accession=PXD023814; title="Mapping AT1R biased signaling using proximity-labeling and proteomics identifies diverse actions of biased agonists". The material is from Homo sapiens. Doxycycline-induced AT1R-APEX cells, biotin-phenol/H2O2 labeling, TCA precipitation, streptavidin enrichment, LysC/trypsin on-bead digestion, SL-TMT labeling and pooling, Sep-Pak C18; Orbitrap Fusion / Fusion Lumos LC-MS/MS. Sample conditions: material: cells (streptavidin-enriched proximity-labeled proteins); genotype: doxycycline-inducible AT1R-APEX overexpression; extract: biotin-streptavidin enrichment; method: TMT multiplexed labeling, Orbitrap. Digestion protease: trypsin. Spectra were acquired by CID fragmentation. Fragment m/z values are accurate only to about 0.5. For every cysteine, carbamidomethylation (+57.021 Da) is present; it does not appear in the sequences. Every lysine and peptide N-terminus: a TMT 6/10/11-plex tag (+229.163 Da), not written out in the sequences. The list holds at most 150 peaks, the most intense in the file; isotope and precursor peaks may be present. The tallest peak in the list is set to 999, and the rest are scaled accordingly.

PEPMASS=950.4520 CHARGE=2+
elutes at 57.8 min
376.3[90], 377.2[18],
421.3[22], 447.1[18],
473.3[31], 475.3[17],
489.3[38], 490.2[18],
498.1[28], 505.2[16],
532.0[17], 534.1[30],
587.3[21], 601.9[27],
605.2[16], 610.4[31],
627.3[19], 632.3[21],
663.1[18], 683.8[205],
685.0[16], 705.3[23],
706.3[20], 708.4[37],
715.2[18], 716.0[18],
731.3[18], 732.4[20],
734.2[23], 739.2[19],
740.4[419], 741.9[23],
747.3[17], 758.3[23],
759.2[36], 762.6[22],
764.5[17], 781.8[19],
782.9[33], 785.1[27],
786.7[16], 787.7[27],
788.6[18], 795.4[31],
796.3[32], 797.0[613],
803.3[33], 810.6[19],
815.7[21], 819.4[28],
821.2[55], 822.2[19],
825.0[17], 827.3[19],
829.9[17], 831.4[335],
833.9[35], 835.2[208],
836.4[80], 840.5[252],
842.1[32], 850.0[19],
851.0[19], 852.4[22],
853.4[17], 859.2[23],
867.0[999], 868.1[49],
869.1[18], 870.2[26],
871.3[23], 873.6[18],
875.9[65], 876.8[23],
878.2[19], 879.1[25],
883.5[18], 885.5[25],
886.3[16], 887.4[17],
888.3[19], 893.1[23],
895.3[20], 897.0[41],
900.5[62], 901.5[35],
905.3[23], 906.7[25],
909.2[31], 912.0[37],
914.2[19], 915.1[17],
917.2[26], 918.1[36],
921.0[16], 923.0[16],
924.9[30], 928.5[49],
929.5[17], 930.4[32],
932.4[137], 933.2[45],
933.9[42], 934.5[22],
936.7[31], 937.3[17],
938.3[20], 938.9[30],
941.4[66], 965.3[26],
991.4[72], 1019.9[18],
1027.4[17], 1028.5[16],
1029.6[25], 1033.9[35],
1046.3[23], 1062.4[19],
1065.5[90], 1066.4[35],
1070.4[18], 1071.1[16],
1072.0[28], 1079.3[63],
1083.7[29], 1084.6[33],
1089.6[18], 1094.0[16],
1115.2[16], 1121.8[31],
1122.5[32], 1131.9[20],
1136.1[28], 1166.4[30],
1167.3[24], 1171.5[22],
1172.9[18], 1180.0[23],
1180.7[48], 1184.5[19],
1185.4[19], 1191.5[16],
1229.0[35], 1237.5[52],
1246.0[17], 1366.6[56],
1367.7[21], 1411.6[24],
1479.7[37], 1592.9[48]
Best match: MEDTEPFSAELLSAM - 90%
Precursor error: +2.6 ppm
Matched intensity: 14%
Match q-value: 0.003
Termini: one end was not made by the enzyme
Assigned peaks:
ion	m/z
y4	421.3
b3-H2O	587.3
y8-H2O	803.3
b5	835.2
b5+i	836.4
b6	932.4
b6+i	933.2
y10	1065.5
y10+i	1066.4
b7	1079.3
b8	1166.4
b8+i	1167.3
b9	1237.5
b10	1366.6
b10+i	1367.7
b11	1479.7
b12	1592.9